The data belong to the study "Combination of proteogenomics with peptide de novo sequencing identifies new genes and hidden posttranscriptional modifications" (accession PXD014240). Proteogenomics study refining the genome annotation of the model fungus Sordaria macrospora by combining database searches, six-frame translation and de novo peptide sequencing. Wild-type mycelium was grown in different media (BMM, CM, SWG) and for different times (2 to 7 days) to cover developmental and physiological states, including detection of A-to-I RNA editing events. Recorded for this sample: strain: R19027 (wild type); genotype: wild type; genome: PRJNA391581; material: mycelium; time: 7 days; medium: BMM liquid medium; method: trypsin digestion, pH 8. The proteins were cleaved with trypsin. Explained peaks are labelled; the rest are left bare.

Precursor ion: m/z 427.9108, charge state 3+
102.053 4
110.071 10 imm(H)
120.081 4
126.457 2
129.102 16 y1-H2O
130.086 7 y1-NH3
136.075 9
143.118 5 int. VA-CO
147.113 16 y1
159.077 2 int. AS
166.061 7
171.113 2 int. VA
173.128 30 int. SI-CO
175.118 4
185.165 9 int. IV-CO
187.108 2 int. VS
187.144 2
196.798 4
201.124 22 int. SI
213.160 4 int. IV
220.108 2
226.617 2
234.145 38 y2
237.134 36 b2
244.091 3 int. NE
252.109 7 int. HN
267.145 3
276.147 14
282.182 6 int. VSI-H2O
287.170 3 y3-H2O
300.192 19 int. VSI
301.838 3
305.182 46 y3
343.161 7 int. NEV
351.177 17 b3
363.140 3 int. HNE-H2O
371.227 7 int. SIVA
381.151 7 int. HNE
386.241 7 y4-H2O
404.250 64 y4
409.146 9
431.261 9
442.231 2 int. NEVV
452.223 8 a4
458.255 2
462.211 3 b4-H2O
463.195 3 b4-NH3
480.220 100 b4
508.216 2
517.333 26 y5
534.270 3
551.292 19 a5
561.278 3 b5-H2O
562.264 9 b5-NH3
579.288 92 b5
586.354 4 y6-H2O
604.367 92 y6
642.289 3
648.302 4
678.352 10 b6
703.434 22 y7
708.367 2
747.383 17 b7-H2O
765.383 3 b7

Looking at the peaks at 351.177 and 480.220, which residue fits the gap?
A difference of 129.043 is observed; it matches glutamate (E), residue mass 129.043.

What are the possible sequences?
* VHNEVVSIVASK - almost certain, 99%

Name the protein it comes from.
Ribosome maturation protein SDO1 (SMACR_01910, A0A8S8ZYL1), residues 108 to 119.